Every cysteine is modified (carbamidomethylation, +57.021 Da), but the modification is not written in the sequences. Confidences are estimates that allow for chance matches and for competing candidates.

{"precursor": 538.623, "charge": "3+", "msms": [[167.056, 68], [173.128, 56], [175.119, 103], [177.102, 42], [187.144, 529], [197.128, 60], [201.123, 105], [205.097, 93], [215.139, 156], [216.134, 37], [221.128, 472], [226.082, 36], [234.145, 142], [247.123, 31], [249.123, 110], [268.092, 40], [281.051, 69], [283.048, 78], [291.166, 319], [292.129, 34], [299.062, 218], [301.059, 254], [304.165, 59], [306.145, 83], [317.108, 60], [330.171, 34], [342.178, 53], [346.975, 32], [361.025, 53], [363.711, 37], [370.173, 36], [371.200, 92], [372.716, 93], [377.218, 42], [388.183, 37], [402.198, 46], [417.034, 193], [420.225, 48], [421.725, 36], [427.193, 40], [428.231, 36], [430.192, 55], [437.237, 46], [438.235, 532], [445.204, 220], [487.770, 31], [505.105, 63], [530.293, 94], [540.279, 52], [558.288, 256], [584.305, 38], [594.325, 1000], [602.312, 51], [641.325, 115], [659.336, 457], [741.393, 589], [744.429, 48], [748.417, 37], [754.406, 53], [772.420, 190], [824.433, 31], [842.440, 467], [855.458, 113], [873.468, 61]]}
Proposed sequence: TLKSGDGITFGVFGSK
Estimated probability: 99%
Molecular formula: C73H116N18O23
Calculated mass: 1612.8461 Da
Share of listed intensity explained: 72%
Cleavages seen: 9 of 15
Taxon: Homo sapiens
Stretches of unproven order: T1-L2, K3-D6, G11-V12, S15-K16
Fragment annotation:
234.145,y2
291.166,y3
438.235,y4
594.325,y6
741.393,y7
371.200,y7^2
842.440,y8
421.725,y8^2
215.139,b2
602.312,b6
659.336,b7
330.171,b7^2
772.420,b8
873.468,b9
437.237,b9^2
216.134,y2-18
420.225,y4-18
824.433,y8-18
197.128,b2-18
584.305,b6-18
641.325,b7-18
754.406,b8-18
855.458,b9-18
428.231,b9-18^2
187.144,a2
744.429,a8
177.102,internal-FG-28
205.097,internal-FG
221.128,internal-TF-28
249.123,internal-TF
292.129,internal-FGS
304.165,internal-FGV
306.145,internal-TFG
317.108,internal-SGDG
388.183,internal-KSGD

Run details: The material is from Homo sapiens. Conditions of this sample: material: purified recombinant MRN complex with ATM and DNA; strain: Expi293F (expression host); treatment: BS3 crosslinking with 80 bp dsDNA, ATP and ATM; extract: in-gel trypsin digest. Cleaved with trypsin. Instrument = Orbitrap Exploris 480. Multiply charged fragments may be listed at their singly charged m/z, since the data were charge-deconvoluted.